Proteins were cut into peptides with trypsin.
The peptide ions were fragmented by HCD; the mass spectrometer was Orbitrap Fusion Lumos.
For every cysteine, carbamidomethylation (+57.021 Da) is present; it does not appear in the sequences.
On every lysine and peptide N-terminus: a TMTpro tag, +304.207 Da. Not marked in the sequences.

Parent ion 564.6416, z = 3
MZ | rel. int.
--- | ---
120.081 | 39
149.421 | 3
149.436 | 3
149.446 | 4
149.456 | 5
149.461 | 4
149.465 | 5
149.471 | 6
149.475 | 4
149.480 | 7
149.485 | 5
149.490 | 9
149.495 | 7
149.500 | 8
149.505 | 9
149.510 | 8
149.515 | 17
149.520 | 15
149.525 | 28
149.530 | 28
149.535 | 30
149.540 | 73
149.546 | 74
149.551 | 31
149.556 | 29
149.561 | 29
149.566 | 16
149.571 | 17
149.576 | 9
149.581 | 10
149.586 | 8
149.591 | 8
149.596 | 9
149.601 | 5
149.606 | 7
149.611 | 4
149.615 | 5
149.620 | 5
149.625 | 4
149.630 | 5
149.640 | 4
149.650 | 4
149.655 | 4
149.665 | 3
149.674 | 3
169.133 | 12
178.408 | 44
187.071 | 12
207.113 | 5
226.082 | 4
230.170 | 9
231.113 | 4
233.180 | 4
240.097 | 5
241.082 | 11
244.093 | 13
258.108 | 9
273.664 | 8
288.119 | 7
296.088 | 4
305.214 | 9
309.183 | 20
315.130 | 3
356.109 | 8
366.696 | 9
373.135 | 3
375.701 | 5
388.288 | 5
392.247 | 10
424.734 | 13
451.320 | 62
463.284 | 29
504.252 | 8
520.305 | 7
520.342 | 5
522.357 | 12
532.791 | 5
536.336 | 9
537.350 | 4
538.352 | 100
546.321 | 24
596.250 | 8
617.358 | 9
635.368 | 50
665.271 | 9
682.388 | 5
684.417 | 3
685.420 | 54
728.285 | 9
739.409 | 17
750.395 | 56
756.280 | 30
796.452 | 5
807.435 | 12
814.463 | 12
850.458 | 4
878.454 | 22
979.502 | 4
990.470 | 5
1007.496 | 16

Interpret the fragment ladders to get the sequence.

Converting the precursor at m/z 564.6416 (3+) to neutral mass gives 1690.903 Da.

y ladder, starting at 19.018 for water plus a proton, read from the C-terminus:
y1 451.320: +432.302 = K(+304.21)
y2 538.352: +87.032 = S
y3 685.420: +147.068 = F
y4 814.463: +129.043 = E
Remainder from the last y ion to MH+: 877.45 = a gap of unknown composition

b ions in order from the N-terminus, measured from a proton (1.007):
b1 392.247: +391.240 = S with the terminal +304.21
b2 463.284: +71.037 = A
b4 635.368: +172.084 = possibly A + T (order not shown)
b5 750.395: +115.027 = D
b6 878.454: +128.059 = Q
b7 1007.496: +129.042 = E
Interval from the last b ion to the full peptide (MH+ less H2O): 666.40 = a gap of unknown composition

Reading, N- to C-terminus: SA<gap 172.084>DQEFSK (unresolved stretches are given as masses).

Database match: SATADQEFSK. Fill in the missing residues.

Gap 172.084 -> TA (172.085)
Calculated mass 1690.902 Da; observed 1690.903 Da.

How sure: confident
Interpreted peaks: y1+ 451.320; y2+ 538.352; y3+ 685.420; y4+ 814.463; b1+ 392.247; b2+ 463.284; b4+ 635.368; b5+ 750.395; b6+ 878.454; b7+ 1007.496; y2-H2O+ 520.342; y4-H2O+ 796.452; b3-H2O+ 546.321; b4-H2O+ 617.358; b7-NH3+ 990.470; a3+ 536.336; a6+ 850.458; a7+ 979.502; int. TAD 288.119; int. ADQ 315.130; int. DQE 373.135; F immonium 120.081; tag ion 305.214